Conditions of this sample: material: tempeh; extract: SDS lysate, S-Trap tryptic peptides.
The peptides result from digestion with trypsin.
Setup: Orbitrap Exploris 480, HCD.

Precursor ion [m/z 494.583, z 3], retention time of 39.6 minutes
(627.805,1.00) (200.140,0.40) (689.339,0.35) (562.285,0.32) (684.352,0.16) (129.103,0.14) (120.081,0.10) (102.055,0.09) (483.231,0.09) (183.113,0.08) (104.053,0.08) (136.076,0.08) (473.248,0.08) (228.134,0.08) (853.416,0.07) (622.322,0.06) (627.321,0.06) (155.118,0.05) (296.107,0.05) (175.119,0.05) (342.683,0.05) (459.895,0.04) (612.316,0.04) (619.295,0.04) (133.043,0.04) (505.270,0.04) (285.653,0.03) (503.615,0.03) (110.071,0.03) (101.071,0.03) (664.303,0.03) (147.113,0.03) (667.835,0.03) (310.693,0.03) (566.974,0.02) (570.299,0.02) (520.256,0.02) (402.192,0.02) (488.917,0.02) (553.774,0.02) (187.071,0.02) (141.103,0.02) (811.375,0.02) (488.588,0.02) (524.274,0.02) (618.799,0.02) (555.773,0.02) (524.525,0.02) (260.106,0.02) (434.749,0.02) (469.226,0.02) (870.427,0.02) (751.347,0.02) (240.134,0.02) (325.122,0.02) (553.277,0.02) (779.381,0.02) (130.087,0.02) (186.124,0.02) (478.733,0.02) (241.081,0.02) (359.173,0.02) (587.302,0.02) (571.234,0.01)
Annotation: 102.06 [Imm-E], 104.05 [Imm-M], 175.12 [y1+], 187.07 [internal-EG], 200.14 [a2+], 228.13 [b2+], 285.65 [y5++], 359.17 [b3+], 402.19 [internal-MNR], 473.25 [y4+], 553.28 [y5-NH3+], 553.77 [b10++], 562.29 [y10++], 570.30 [y5+], 618.80 [y11-H2O++], 619.30 [y11-NH3++], 627.32 [y6+], 627.81 [y11++], 684.35 [y12++], 853.42 [y8+]
Putative peptide: NLMNRPEGPPNSR
Match probability: 99%
Mods: none; Chemical formula: C60H100N22O20S; Backbone bonds with an ion: 9 of 12; Order not shown by the fragments: N4-R5, P6-E7, N11-S12